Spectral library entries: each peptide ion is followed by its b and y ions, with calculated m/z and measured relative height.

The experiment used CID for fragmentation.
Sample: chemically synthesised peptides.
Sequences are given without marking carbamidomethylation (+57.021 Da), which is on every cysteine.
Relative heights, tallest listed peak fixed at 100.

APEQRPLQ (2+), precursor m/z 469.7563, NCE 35
147.076|7 [y1]
169.097|6 [b2]
298.140|4 [b3]
357.213|11 [y3]
385.711|2 [y6++]
396.722|5 [b7++]
426.198|7 [b4]
434.238|100 [y7++]
513.314|12 [y4]
582.299|11 [b5]
641.373|14 [y5]
770.416|19 [y6]
792.436|14 [b7]

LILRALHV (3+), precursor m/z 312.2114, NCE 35
227.175|11 [b2]
298.187|1 [y5++]
354.729|100 [y6++]
409.274|6 [b7++]
411.271|84 [y7++]

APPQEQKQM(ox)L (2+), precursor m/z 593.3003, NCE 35
266.150|2 [b3]
279.137|6 [y2]
390.206|3 [b7++]
394.208|3 [b4]
407.196|2 [y3]
454.235|2 [b8++]
460.729|2 [y7++]
509.255|100 [y8++]
523.251|12 [b5]
527.753|38 [b9++]
535.291|20 [y4]
557.782|76 [y9++]
651.310|15 [b6]
663.349|13 [y5]
779.405|7 [b7]
792.392|10 [y6]
907.463|7 [b8]
920.451|6 [y7]
1017.503|49 [y8]

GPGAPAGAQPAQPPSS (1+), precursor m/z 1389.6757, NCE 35
451.230|2 [b6]
579.289|5 [b8]
683.336|10 [y7]
707.347|12 [b9]
804.400|2 [b10]
811.394|3 [y8]
875.437|8 [b11]
939.453|1 [y10]
1003.496|100 [b12]
1100.548|4 [b13]
1107.543|19 [y12]
1178.580|2 [y13]
1235.601|6 [y14]
1284.633|6 [b15]

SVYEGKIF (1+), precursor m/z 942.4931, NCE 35
350.171|7 [b3]
407.265|2 [y3]
464.287|5 [y4]
479.214|7 [b4]
536.235|7 [b5]
593.329|3 [y5]
664.330|23 [b6]
756.393|8 [y6]
777.414|100 [b7]